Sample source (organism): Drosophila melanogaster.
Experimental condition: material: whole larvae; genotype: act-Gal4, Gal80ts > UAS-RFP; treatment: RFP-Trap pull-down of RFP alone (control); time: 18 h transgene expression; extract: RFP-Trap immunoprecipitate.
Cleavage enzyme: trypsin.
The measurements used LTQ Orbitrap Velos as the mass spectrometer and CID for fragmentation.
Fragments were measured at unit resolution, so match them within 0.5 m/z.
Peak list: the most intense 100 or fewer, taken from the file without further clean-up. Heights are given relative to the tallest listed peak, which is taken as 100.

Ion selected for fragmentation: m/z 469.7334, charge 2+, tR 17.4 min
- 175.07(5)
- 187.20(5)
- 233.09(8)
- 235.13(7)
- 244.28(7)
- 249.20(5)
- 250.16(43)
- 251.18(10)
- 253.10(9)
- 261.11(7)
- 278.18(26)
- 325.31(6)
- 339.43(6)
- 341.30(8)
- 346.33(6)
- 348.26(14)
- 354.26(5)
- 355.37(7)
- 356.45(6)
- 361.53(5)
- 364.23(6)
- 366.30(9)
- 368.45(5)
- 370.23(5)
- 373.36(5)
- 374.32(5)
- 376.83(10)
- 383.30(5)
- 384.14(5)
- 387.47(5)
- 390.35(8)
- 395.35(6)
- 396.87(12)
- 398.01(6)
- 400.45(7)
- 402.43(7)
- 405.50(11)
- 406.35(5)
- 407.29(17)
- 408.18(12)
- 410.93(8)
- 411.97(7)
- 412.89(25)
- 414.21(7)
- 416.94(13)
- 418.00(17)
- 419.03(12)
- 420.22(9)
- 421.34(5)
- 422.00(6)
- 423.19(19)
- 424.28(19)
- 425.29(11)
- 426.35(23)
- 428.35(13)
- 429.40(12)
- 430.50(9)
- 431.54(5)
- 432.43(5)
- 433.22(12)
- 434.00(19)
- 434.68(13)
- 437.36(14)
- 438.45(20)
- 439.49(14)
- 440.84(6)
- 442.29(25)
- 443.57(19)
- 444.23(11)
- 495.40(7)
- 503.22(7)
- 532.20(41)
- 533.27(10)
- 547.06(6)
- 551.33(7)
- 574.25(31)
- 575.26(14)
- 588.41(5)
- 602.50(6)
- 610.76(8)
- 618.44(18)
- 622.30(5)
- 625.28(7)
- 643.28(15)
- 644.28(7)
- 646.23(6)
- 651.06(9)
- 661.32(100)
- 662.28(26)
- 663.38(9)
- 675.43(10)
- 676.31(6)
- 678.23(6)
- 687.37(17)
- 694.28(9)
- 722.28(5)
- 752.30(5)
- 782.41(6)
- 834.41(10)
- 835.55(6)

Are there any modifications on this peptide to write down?
No modification to report.

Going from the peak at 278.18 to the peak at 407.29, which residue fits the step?
They sit 129.11 apart, and that matches glutamate (E) (residue mass 129.04).

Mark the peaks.
250.16 a2; 261.11 b2-NH3; 278.18 b2; 348.26 y3; 407.29 b3; 412.89 y7++; 532.20 y5; 533.27 y5 M+1; 574.25 b5-NH3; 575.26 b5-NH3 M+1; 661.32 y6; 662.28 y6 M+1; 687.37 b6-H2O

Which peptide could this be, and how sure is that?
NYEALNSK
Confidence: 0.90

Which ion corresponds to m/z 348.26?
m/z 348.26 represents y3, namely the last 3 residues (NSK), charge 1+.